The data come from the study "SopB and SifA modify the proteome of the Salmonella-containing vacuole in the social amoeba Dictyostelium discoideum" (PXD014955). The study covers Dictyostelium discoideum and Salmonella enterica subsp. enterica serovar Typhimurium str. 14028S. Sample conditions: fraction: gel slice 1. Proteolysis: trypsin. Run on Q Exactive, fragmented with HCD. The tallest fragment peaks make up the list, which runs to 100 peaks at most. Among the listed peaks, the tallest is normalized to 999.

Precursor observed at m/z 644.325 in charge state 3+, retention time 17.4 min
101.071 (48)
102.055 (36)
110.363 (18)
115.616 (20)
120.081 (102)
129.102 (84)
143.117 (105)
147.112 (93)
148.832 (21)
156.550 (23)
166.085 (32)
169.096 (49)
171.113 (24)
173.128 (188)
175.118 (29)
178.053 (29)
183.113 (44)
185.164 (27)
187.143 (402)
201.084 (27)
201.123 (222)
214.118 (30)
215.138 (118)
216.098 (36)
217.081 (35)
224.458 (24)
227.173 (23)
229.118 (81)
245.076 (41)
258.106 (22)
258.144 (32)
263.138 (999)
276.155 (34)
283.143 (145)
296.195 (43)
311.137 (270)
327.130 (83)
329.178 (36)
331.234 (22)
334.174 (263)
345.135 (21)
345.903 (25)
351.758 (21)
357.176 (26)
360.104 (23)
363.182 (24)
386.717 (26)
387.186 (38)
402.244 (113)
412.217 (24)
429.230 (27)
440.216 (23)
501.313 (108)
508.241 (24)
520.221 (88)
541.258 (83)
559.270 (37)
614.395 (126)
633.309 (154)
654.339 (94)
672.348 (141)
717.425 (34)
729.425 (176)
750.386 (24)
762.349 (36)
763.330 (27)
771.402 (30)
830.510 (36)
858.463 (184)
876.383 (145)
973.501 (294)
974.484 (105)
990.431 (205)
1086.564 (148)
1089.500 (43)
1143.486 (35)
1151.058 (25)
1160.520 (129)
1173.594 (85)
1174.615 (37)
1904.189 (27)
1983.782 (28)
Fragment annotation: 101.071 = imm Q; 102.055 = imm E; 129.102 = y1-18; 147.112 = y1; 187.143 = a2; 215.138 = b2; 258.144 = y2-18; 276.155 = y2; 329.178 = int(SQL); 357.176 = int(NEL); 387.186 = y3-18; 520.221 = y4; 541.258 = b5-18; 559.270 = b5; 633.309 = y5; 654.339 = b6-18; 672.348 = b6; 762.349 = y6; 876.383 = y7; 990.431 = y8; 1089.500 = y9
Proposed peptide: TLESQLVAVNNELDEEK
How sure: 99%
Modified residues: none
Theoretical neutral mass: 1929.9531 Da
Bond coverage: 11 of 16
Protein match: Myosin-2 heavy chain (mhcA, P08799)
Residues: 1091-1107
Taxon: Dictyostelium discoideum
Neutral mass: 1929.953 Da
Order not shown by the fragments: T1-L2, E3-Q5, V7-A8, D14-E15